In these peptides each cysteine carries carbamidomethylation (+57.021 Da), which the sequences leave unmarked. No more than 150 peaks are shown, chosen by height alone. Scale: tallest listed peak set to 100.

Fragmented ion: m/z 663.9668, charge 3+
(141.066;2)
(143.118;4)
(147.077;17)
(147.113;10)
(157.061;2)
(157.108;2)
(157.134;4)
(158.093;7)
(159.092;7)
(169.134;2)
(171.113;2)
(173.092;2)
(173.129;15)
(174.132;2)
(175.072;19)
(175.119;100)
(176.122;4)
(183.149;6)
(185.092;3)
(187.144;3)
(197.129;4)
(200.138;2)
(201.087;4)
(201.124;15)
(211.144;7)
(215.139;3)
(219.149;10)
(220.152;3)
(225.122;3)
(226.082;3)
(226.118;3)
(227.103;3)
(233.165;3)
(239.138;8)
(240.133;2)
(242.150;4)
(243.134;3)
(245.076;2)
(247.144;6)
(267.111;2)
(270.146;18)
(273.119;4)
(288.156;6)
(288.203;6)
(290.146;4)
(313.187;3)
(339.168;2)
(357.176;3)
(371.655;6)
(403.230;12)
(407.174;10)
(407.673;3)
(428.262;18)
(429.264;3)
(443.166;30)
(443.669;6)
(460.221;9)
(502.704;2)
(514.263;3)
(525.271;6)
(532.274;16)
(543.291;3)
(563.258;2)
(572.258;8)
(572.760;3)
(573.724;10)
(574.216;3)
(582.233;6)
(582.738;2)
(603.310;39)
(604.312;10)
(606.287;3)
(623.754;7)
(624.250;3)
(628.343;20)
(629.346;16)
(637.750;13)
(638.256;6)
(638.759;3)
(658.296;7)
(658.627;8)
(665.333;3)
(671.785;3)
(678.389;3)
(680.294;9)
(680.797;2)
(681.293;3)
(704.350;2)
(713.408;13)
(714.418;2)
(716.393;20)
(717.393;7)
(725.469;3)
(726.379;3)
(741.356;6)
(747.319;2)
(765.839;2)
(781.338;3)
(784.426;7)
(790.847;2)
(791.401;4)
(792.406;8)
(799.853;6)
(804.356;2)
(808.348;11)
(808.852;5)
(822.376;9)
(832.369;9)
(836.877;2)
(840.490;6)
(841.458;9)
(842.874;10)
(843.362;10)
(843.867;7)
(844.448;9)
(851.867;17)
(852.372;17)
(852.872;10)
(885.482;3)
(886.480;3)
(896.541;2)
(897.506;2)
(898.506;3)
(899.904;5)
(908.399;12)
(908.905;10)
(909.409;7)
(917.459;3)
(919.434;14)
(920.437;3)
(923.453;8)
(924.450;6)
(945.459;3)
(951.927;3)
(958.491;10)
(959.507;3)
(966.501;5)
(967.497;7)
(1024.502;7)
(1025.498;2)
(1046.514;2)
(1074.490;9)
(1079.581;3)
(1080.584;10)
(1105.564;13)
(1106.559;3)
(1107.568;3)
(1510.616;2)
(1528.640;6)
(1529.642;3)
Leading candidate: SSLSSAQADFNQLAELDR + a calcium ion in place of two protons (+37.947 Da) (site open) (fairly high, 90%)
Protein match: Spectrin alpha chain, non-erythrocytic 1 (Sptan1, P16546)
Protein's organism: Mus musculus
Observed mass: 1988.879 Da
Annotated peaks: 147.08 is a2, 157.06 is b2-H2O, 157.11 is y1-H2O, 158.09 is y1-NH3, 173.09 is int(AE-CO), 173.13 is int(SL-CO), 174.13 is int(SL-CO) M+1, 175.07 is b2, 175.12 is y1, 176.12 is y1 M+1, 201.09 is int(AE), 201.12 is int(SL), 215.14 is int(EL-CO), 225.12 is int(EL-H2O), 242.15 is int(QL), 243.13 is int(EL), 270.15 is b3-H2O, 273.12 is y2-NH3, 288.16 is b3, 290.15 is y2, 313.19 is int(QLA), 357.18 is b4-H2O, 403.23 is y3, 514.26 is y4-H2O, 532.27 is y4, 603.31 is y5, 604.31 is y5 M+1, 658.30 is precursor-NH3^3, 658.63 is precursor-NH3^3 M+1, 716.39 is y6, 717.39 is y6 M+1, 808.35 is y14^2, 808.85 is y14^2 M+1, 843.36 is y15-NH3^2, 843.87 is y15-NH3^2 M+1, 844.45 is y7, 851.87 is y15^2, 852.37 is y15^2 M+1, 852.87 is y15^2 M+2, 899.90 is y16-NH3^2, 951.93 is y17^2, 958.49 is y8, 1105.56 is y9, 1106.56 is y9 M+1, 1107.57 is y9 M+2

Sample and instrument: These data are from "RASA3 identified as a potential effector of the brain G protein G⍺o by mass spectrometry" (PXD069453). The sample analysed here came from Mus musculus. Conditions of this sample: material: whole brain lysate immunoprecipitate; treatment: anti-Gαo IP, GDP; dose: 100 µM nucleotide; extract: gel plug in-gel tryptic digest. The proteins underwent trypsin digestion. MS used: Q Exactive Plus.